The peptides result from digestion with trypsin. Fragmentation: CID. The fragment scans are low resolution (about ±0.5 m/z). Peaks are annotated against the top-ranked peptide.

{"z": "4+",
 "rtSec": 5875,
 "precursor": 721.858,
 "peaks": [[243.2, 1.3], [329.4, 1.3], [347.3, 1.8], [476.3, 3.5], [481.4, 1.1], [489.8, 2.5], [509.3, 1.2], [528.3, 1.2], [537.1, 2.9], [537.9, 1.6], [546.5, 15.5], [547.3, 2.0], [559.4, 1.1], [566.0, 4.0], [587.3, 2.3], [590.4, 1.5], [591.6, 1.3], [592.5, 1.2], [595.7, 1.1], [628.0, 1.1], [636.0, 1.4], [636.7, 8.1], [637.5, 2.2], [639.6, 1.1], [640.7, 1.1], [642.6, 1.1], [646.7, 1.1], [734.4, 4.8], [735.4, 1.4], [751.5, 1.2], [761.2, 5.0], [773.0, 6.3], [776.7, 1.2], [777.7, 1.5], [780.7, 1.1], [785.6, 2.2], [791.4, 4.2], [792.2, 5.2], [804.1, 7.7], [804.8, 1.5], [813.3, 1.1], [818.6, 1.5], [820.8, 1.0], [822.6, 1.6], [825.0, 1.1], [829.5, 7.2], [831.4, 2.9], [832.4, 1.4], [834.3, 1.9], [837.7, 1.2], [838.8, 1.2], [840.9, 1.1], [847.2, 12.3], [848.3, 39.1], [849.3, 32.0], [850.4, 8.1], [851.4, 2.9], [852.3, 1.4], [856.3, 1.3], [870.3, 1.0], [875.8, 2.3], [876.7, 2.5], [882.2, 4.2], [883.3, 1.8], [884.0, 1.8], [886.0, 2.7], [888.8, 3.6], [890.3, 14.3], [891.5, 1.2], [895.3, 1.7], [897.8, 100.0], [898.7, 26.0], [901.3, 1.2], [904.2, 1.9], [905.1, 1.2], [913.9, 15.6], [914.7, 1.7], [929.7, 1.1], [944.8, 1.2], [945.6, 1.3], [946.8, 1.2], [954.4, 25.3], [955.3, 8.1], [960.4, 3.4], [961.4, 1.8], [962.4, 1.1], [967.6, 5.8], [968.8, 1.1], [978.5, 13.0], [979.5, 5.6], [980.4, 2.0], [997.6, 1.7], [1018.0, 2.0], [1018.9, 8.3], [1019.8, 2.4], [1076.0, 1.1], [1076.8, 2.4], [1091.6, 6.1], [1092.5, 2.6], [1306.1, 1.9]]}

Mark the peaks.
476.3 (y4), 734.4 (y6 +EE), 978.5 (y8 +ED), 1091.6 (y9 +L), 546.5 (y9 2+), 791.4 (b15 2+), 848.3 (b16 2+ +L), 897.8 (b17 2+ +V), 954.4 (b18 2+ +L), 636.7 (b18 3+), 1018.9 (b19 2+ +E), 847.2 (b23 3+), 913.9 (b25 3+ +EA), 587.3 (y5-H2O), 831.4 (y7-H2O), 960.4 (y8-H2O), 735.4 (y6 iso1), 832.4 (y7-H2O iso1), 961.4 (y8-H2O iso1), 1092.5 (y9 iso1)

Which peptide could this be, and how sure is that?
IKPSVYAPASVHESDLVLEDEEEEAK
P(correct): 99%
Competing matches: n/a

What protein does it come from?
CDP-diacylglycerol--serine O-phosphatidyltransferase (pssA, Q6MQI3, Bdellovibrio bacteriovorus), residues 254 to 279.

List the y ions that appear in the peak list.
y4, y6, y8 and y9.